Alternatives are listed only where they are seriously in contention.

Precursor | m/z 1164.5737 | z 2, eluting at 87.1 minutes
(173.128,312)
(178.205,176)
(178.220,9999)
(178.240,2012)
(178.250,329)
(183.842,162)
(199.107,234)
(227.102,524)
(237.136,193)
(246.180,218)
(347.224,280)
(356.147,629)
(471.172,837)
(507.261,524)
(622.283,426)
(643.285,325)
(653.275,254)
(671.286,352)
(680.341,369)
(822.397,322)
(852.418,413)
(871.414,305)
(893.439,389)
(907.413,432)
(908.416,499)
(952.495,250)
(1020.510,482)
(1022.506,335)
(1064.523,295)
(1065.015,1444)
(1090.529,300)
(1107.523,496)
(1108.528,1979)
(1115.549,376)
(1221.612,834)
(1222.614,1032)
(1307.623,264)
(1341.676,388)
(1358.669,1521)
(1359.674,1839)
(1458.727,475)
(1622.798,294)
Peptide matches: {"VTPEEDSLVHISQASLDC[Carbamidomethyl]TVK": "99%"}
Chemical formula: C98H162N26O37S
Theoretical neutral mass: 2327.1315 Da
Precursor error: +0.6 ppm
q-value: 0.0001
Fragment matches: 173.128: a2, 246.180: y2, 347.224: y3, 356.147: int PEE, 471.172: int PEED, 507.261: y4, 622.283: y5, 653.275: b6-H2O, 671.286: b6, 822.397: y7, 871.414: b8, 893.439: y8, 1064.523: y19++, 1090.529: y10-H2O, 1107.523: b10, 1108.528: y10, 1221.612: y11, 1222.614: y11 iso1, 1307.623: b12, 1358.669: y12, 1359.674: y12 iso1

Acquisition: Sample organism: Arabidopsis thaliana. Conditions of this sample: strain: Col-0; method: IP-MS, 140 min gradient, Orbitrap. The peptides result from digestion with trypsin. For these spectra the fragmentation method was HCD.